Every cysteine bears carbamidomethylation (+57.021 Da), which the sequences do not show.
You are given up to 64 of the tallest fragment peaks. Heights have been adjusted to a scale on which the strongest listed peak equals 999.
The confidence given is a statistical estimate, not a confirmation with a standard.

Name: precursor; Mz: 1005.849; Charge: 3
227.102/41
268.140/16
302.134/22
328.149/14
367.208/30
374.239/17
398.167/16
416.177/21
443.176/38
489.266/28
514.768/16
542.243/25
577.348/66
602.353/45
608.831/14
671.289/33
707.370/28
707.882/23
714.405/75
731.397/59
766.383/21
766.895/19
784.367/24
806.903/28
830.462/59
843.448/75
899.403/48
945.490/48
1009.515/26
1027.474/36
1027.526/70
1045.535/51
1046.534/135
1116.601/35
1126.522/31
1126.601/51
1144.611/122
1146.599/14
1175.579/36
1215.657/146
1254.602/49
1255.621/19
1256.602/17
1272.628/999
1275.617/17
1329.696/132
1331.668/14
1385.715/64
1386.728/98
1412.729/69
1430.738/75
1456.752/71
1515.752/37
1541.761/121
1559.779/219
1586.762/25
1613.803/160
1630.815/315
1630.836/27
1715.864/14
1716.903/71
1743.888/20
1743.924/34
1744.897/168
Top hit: [-17.0265]-QRVPLHETTVANTEALPETDVELDQVK
ID confidence: very strong
Modified residues: cyclisation to pyroglutamate on the N-terminus | Chemical formula: C130H211N35O47 | Calculated mass: 3014.5197 Da | Matched intensity: 81% | Cleavages seen: 21 of 26 | From protein: NUP133 protein (SMACR_06181, A0A8S8ZYP3) | Taxon: Sordaria macrospora | Observed mass: 3014.525 Da | Order not fixed by the main ion series: Q1-R2, P4-L5, Q25-K27
Assigned peaks:
1272.628: y(11)
1630.815: b(15)
1559.779: b(14)
1613.803: b(15)-17
1215.657: b(11)
1046.534: y(9)
1329.696: b(12)
1144.611: b(10)
1541.761: b(14)-18
1386.728: y(12) iso1
714.405: b(6)
843.448: b(7)
1430.738: b(13)
1456.752: y(13)
1027.526: b(9)-18
1412.729: b(13)-18
577.348: b(5)
1385.715: y(12)
830.462: y(7)
731.397: y(6)
1045.535: b(9)
1126.601: b(10)-18
945.490: y(8)
602.353: y(5)
227.102: int. PE
443.176: int. PETD
1175.579: y(10)
671.289: int. PETDVE
367.208: b(3)
806.903: b(15)-18^2+
489.266: y(4)
542.243: int. PETDV
302.134: int. TEA
416.177: int. ANTE
1743.888: b(16)
374.239: y(3)
268.140: b(2)
328.149: int. PET

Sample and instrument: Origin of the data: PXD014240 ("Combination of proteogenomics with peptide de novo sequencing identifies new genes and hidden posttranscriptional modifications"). Taxonomy: Sordaria macrospora. Sample conditions: strain: R19027 (wild type); genotype: wild type; genome: PRJNA391581; material: mycelium; time: 7 days; medium: BMM liquid medium; method: trypsin digestion, pH 8. The digest was prepared with trypsin.